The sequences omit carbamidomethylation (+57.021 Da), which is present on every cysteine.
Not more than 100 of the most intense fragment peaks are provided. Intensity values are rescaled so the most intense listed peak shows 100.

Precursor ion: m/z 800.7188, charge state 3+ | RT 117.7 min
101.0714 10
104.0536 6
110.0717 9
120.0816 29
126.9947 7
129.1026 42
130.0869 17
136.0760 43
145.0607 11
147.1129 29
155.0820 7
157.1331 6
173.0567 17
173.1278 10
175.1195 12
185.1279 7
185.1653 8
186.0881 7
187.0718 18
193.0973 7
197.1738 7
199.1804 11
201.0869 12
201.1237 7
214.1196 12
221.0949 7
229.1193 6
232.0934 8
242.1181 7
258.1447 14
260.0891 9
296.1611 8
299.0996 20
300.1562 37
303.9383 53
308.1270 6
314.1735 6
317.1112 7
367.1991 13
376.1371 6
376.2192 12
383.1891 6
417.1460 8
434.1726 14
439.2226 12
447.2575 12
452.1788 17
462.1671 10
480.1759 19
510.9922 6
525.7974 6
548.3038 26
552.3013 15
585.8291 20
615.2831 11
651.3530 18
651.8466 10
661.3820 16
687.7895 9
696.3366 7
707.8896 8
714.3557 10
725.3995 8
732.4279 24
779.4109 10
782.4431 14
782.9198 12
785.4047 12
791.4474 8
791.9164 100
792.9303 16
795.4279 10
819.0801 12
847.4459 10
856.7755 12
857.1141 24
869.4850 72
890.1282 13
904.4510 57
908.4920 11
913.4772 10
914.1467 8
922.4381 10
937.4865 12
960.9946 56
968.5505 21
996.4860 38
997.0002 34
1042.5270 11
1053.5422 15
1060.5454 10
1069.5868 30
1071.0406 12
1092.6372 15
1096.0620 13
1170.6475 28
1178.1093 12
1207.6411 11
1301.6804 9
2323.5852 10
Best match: DGSGYIDENELDALLKDLYEK
Chance of being right: 99%
Chemical formula: C105H162N24O40
Calculated mass: 2399.1380 Da
Intensity explained: 32%
Protein: Calretinin (Calb2, Q08331)
Position in protein: 210-230
Organism: Mus musculus
Order not fixed by the main ion series: D1-G2, D7-N9, E10-L11, A13-L15, K16-D17, Y19-E20
Fragment matches: 129.1026 y1-18, 130.0869 y1-17, 136.0760 immonium Y, 145.0607 a2, 147.1129 y1, 173.0567 b2, 232.0934 a3, 258.1447 y2-18, 260.0891 b3, 299.0996 b4-18, 300.1562 internal LDA, 308.1270 internal SGY, 317.1112 b4, 439.2226 y3, 452.1788 a5, 462.1671 b5-18, 480.1759 b5, 552.3013 y4, 725.3995 y12^2, 795.4279 y6, 904.4510 y15^2, 960.9946 y16^2, 1042.5270 y17^2, 1071.0406 y18^2, 1092.6372 y9, 1207.6411 y10

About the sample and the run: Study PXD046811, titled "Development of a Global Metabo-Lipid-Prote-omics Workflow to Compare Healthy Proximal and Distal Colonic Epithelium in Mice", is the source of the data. Source organism: Mus musculus. enzyme=trypsin. Spectra were acquired by HCD fragmentation; the instrument was Q Exactive HF-X.